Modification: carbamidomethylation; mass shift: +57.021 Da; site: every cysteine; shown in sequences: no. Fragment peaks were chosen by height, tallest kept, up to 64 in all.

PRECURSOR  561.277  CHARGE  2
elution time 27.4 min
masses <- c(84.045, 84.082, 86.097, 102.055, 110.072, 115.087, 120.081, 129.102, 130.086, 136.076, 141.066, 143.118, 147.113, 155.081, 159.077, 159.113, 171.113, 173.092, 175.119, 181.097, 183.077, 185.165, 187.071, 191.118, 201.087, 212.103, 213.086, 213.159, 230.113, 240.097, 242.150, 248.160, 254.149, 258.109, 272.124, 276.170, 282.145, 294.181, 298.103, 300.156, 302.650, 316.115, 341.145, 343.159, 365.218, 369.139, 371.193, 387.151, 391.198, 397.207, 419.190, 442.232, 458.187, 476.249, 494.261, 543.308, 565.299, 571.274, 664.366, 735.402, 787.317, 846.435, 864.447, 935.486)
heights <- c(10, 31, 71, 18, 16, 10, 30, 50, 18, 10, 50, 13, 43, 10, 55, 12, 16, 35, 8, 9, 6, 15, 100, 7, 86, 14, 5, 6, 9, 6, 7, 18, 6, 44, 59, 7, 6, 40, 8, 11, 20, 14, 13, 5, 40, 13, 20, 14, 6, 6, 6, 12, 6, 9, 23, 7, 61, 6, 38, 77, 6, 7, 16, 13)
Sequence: ADAEAVAEAFK, secure, 99%
Formula: C49H76N12O18
Calculated monoisotopic mass: 1120.5401 Da
Share of listed intensity explained: 75%
Protein: Annexin (EmuJ_000111500, A0A087VYF1)
Residues: 17-27
Order taken from the database: A1-D2
Annotation: immonium E-H2O at 84.045, immonium K-NH3 at 84.082, immonium E at 102.055, immonium F at 120.081, y(1)-H2O at 129.102, y(1)-NH3 at 130.086, int. AV-CO at 143.118, y(1) at 147.113, a(2) at 159.077, int. AV at 171.113, int. AE-CO at 173.092, int. AE-H2O at 183.077, b(2) at 187.071, int. AE at 201.087, a(3) at 230.113, b(3)-H2O at 240.097, int. AVA at 242.150, b(3) at 258.109, int. AEA at 272.124, y(2)-H2O at 276.170, int. EAV-H2O at 282.145, y(2) at 294.181, int. DAE-H2O at 298.103, int. EAV at 300.156, int. DAE at 316.115, y(3) at 365.218, b(4)-H2O at 369.139, int. AEAV at 371.193, b(4) at 387.151, int. AEAF at 419.190, b(5) at 458.187, y(4)-H2O at 476.249, y(4) at 494.261, y(5) at 565.299, y(6) at 664.366, y(7) at 735.402, y(8)-H2O at 846.435, y(8) at 864.447, y(9) at 935.486

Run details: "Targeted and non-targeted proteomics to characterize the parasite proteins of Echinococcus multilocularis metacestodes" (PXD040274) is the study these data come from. Organism: Echinococcus multilocularis. Experimental condition: material: metacestode vesicle tissue; method: nanoLC C18, Q Exactive, data-dependent label-free. For digestion, trypsin was used. Fragmented using HCD.